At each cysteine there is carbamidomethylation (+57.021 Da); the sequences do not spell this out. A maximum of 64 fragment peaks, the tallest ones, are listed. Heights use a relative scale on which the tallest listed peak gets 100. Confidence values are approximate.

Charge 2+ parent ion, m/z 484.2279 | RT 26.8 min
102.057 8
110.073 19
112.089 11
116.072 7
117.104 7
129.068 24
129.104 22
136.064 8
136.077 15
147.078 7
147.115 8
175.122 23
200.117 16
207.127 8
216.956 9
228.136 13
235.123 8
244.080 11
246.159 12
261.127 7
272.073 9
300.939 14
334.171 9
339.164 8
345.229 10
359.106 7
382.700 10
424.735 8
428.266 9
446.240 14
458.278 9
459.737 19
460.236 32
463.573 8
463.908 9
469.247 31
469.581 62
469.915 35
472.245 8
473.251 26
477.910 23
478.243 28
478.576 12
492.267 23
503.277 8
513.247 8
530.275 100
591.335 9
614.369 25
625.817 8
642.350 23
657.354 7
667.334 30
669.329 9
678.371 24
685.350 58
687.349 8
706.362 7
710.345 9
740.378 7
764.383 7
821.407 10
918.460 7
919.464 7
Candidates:
- ECSVM[Oxidation]VAR | good
Modified residues: oxidation on M5
Calculated monoisotopic mass: 966.4263 Da
Cleavages seen: 6 of 7
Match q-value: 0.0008
Observed mass: 966.441 Da
Residues the ladder does not order: E1-C2
Assignments: 102.057 [a1] | 112.089 [imm(R-NH3)] | 175.122 [y1] | 246.159 [y2] | 272.073 [b2-H2O] | 345.229 [y3] | 359.106 [b3-H2O] | 428.266 [y4-CH4SO] | 492.267 [y4] | 591.335 [y5] | 614.369 [y6-CH4SO] | 678.371 [y6]

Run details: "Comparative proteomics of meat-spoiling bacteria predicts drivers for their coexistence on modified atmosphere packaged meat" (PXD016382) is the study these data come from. Experimental condition: material: bacterial cells; medium: meat simulation medium; time: exponential growth phase. The sample was digested using trypsin. The instrument in this experiment was Q Exactive HF-X; ions were fragmented by HCD.